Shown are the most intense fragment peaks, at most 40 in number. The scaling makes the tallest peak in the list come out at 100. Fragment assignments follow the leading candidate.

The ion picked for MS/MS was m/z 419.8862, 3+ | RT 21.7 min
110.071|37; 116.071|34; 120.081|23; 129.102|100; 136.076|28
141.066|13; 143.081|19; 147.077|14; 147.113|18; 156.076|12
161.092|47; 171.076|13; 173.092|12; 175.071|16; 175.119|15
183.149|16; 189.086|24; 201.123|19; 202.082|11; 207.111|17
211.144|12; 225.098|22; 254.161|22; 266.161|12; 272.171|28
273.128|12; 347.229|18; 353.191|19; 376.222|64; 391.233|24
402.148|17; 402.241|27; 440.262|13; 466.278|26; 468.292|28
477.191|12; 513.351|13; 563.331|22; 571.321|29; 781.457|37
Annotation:
mz,ion
161.092,a2
110.071,H immonium
781.457,y7
571.321,y5
466.278,y4-18
189.086,b2
391.233,y7^2
563.331,PLSHK internal
353.191,SHK internal
201.123,y2-18
347.229,y3
171.076,b2-18
477.191,b5
Top candidate: TSSSNPLSHKLS
How sure: probable
PTMs: none | Elemental formula: C52H88N16O20 | Share of listed intensity explained: 35% | Backbone bonds with an ion: 4 of 11 | Species: Diaphorina citri | Precursor neutral mass: 1256.637 Da | Order not shown by the fragments: T1-S2, S3-N5, P6-L7, S8-H9, K10-S12

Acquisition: Sample source (organism): Diaphorina citri. These are peptides measured without any protease digest. Measurements were performed with Orbitrap Fusion Lumos as the instrument.